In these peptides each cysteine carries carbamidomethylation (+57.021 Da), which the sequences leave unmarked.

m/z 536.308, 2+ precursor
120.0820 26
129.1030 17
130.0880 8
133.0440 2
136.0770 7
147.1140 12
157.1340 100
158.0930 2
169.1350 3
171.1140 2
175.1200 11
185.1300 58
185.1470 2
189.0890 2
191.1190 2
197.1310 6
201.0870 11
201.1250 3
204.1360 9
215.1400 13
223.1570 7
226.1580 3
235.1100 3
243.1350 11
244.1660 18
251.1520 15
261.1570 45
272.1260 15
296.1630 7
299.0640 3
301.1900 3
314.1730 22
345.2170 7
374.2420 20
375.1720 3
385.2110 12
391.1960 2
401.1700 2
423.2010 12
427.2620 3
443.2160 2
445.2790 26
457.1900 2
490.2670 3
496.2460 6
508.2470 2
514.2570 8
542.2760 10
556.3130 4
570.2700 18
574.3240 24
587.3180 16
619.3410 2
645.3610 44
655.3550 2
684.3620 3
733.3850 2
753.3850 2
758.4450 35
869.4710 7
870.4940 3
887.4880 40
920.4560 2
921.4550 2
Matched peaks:
mz,ion
157.1340,a2
185.1300,b2
261.1570,y3
645.3610,y7
887.4880,y9
758.4450,y8
445.2790,y5
574.3240,y6
314.1730,b3
374.2420,y4
129.1030,y1-H2O
272.1260,internal AEA
215.1400,internal LE-CO
147.1140,y1
385.2110,internal LAEA
201.0870,internal AE
243.1350,internal LE
204.1360,y2
130.0880,y1-NH3
869.4710,y9-H2O
296.1630,b3-H2O
556.3130,y6-H2O
427.2620,b4
443.2160,internal ELAE
171.1140,internal IG
Assignment: ALELAEAIGGK
Conf.: secure
PTMs: none
Elemental formula: C47H82N12O16
Backbone bonds with an ion: 9 of 10

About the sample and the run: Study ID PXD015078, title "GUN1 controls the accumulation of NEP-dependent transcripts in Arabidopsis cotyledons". The sample under study is from Arabidopsis thaliana. Conditions of this sample: strain: Col-0; genotype: wild type; material: seedlings (cotyledons); treatment: lincomycin; time: 6 days after sowing; extract: soluble protein fraction. Protease for the digest: trypsin. Data were collected on Q Exactive.